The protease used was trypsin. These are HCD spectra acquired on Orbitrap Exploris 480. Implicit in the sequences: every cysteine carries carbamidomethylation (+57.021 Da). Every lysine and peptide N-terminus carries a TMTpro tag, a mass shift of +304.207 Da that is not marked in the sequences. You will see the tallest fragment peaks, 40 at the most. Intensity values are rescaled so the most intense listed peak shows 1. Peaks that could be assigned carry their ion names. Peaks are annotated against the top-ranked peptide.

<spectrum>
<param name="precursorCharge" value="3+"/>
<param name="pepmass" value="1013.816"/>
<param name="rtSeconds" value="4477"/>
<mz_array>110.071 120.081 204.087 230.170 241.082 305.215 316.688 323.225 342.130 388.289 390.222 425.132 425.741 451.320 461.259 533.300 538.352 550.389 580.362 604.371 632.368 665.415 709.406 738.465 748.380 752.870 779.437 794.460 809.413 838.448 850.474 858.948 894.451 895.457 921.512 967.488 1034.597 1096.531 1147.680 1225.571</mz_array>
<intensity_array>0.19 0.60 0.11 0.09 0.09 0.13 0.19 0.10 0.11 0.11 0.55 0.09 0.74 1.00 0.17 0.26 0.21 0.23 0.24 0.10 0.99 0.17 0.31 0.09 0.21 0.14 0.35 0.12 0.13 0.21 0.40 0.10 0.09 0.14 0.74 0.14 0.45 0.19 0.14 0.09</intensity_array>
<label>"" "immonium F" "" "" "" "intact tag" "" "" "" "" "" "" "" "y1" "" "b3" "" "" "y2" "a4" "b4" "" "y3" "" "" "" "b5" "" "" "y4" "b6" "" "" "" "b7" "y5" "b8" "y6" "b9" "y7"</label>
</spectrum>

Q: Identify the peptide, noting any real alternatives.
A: GGNVFAALIQDQS[Phospho]EEEEEEEK
Probability: 99%

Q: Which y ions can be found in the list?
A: y1, y2, y3, y4, y5, y6 and y7.